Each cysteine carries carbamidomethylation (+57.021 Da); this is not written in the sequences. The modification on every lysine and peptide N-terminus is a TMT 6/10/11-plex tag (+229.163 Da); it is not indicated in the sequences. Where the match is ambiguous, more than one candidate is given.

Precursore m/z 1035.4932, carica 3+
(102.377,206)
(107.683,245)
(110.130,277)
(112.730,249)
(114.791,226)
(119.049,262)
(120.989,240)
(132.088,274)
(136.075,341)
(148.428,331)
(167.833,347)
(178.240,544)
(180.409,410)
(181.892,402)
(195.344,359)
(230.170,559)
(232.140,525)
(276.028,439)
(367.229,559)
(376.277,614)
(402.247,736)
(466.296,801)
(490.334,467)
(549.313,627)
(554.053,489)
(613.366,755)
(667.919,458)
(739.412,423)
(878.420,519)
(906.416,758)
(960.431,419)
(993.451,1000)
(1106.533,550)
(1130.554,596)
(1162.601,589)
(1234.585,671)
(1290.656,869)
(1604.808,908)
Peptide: CDNSSLSLQMGYTQGANQSGQVFGLGR
Confidence in the match: 90%
Alternatives: none
Modified residues: only the fixed ones
Molecular formula: C126[13C]4H207N38[15N]O45S2
Calculated mass: 3103.4654 Da
Explained intensity: 41%
Backbone bonds with an ion: 9 of 26
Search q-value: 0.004
Protein match: Calponin (CNN2, A0ABI8A920)
Residues: 259-285
Taxon: Felis catus
Order not fixed by the main ion series: C1-L6, M10-Q14, G15-A16, N17-V22, G24-L25, G26-R27
Fragment ions:
y(2)	232.140
y(4)	402.247
y(5)	549.313
y(11)	1162.601
y(13)	1290.656
b(6)	906.416
b(7)	993.451
b(8)	1106.533
b(9)	1234.585
a(6)	878.420
imm Y	136.075
intact tag	230.170

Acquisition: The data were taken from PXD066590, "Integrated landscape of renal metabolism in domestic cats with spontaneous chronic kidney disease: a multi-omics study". The biological material was derived from Felis catus. The proteins had been digested by trypsin. The measurements were made on Orbitrap Fusion Lumos.